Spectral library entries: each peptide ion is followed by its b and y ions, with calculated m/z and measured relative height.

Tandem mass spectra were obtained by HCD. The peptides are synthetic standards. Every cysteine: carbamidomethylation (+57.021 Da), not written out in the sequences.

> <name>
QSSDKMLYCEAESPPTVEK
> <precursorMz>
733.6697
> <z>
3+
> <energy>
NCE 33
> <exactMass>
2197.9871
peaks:
147.113: 7 (y1), 216.098: 5 (b2), 276.155: 8 (y2), 335.692: 9 (y6(2+)), 375.224: 7 (y3), 379.208: 2 (y7(2+))
476.271: 3 (y4), 546.252: 3 (b5), 573.324: 20 (y5), 621.760: 3 (b10(2+)), 657.279: 1 (b11(2+)), 670.377: 100 (y6)
677.292: 2 (b6), 757.409: 50 (y7), 790.376: 4 (b7), 886.452: 27 (y8), 891.426: 4 (y15(2+)), 953.440: 5 (b8)
957.489: 28 (y9), 992.456: 2 (y17(2+)), 1086.531: 13 (y10), 1242.513: 2 (b10), 1246.562: 8 (y11), 1409.625: 1 (y12)

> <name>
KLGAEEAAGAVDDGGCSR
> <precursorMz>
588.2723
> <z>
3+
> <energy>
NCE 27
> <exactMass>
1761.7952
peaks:
175.119: 2 (y1), 211.594: 1 (y3(2+)), 242.186: 1 (b2), 262.151: 4 (y2), 268.616: 1 (y5(2+)), 299.208: 1 (b3)
314.669: 1 (b6(2+)), 326.129: 2 (y6(2+)), 350.187: 3 (b7(2+)), 370.245: 3 (b4), 383.643: 3 (y7(2+)), 385.706: 2 (b8(2+))
414.217: 8 (b9(2+)), 422.182: 3 (y3), 433.177: 8 (y8(2+)), 449.735: 12 (b10(2+)), 468.696: 1 (y9(2+)), 479.203: 10 (y4)
497.206: 1 (y10(2+)), 499.269: 2 (b11(2+)), 532.725: 1 (y11(2+)), 536.225: 40 (y5), 556.783: 2 (b12(2+)), 568.243: 1 (y12(2+))
614.296: 1 (b13(2+)), 628.330: 4 (b6), 642.807: 1 (b14(2+)), 651.252: 39 (y6), 699.367: 10 (b7), 766.278: 100 (y7)
770.404: 11 (b8), 827.426: 32 (b9), 865.347: 20 (y8), 898.463: 76 (b10), 936.384: 2 (y9), 993.405: 5 (y10)
997.531: 7 (b11), 1064.443: 1 (y11), 1112.558: 1 (b12)

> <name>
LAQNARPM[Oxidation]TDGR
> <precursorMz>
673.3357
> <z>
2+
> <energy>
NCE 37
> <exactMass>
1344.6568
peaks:
175.119: 7 (y1), 185.128: 4 (b2), 232.140: 100 (y2), 313.187: 4 (b3), 347.167: 8 (y3), 427.230: 1 (b4)
448.215: 3 (y4), 498.267: 3 (b5), 654.368: 10 (b6), 692.303: 5 (y6), 1114.531: 10 (b10)

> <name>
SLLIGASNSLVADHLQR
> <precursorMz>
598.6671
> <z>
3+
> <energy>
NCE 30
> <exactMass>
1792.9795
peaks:
175.119: 8 (y1), 201.123: 65 (b2), 303.178: 7 (y2), 314.207: 49 (b3), 370.196: 1 (y6(2+)), 416.262: 4 (y3)
419.730: 1 (y7(2+)), 427.292: 3 (b4), 476.272: 3 (y8(2+)), 519.788: 6 (y9(2+)), 553.320: 14 (y4), 576.810: 7 (y10(2+))
620.326: 16 (y11(2+)), 655.844: 15 (y12(2+)), 668.347: 13 (y5), 684.355: 100 (y13(2+)), 739.385: 34 (y6), 740.897: 44 (y14(2+))
756.425: 2 (b8), 797.439: 17 (y15(2+)), 838.453: 30 (y7), 951.537: 10 (y8), 1038.569: 6 (y9), 1152.612: 3 (y10)
1239.644: 2 (y11), 1367.703: 3 (y13)

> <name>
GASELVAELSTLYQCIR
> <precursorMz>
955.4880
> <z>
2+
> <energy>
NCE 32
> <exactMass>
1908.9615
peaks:
129.066: 3 (b2), 175.119: 14 (y1), 216.098: 7 (b3), 288.203: 5 (y2), 345.140: 14 (b4), 448.234: 15 (y3)
458.225: 25 (b5), 557.293: 13 (b6), 576.292: 22 (y4), 628.330: 7 (b7), 739.356: 51 (y5), 757.373: 10 (b8)
852.440: 26 (y6), 870.457: 6 (b9), 953.487: 33 (y7), 957.489: 1 (b10), 1040.519: 79 (y8), 1153.603: 55 (y9)
1282.646: 48 (y10), 1353.683: 100 (y11), 1452.752: 39 (y12), 1565.836: 7 (y13)

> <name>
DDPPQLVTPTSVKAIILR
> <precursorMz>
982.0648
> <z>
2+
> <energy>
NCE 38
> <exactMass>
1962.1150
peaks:
175.119: 23 (y1), 288.203: 5 (y2), 328.114: 15 (b3), 401.287: 6 (y3), 425.167: 9 (b4), 514.371: 3 (y4)
549.356: 6 (y10(2+)), 553.225: 4 (b5), 585.408: 7 (y5), 599.880: 5 (y11(2+)), 666.309: 14 (b6), 713.503: 7 (y6)
765.378: 10 (b7), 812.572: 5 (y7), 818.511: 6 (y15(2+)), 866.425: 2 (b8), 867.038: 32 (y16(2+)), 899.604: 3 (y8)
1097.704: 100 (y10), 1198.752: 75 (y11), 1297.820: 46 (y12), 1410.904: 19 (y13), 1538.963: 5 (y14), 1636.016: 11 (y15)

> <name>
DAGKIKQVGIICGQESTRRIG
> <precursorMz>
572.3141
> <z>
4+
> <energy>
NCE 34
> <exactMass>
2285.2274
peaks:
187.071: 30 (b2), 189.123: 7 (y2), 244.093: 5 (b3), 345.206: 5 (y6(2+)), 371.216: 6 (b7(2+)), 372.188: 4 (b4)
420.751: 3 (b8(2+)), 426.219: 7 (y11(3+)), 485.272: 11 (b5), 502.268: 31 (y9(2+)), 582.283: 89 (y10(2+)), 601.328: 6 (y16(3+))
613.367: 9 (b6), 638.825: 100 (y11(2+)), 695.367: 35 (y12(2+)), 700.728: 18 (y19(3+)), 723.878: 99 (y13(2+)), 741.425: 6 (b7)
773.412: 41 (y14(2+)), 837.441: 23 (y15(2+)), 897.515: 6 (b9), 901.489: 11 (y16(2+))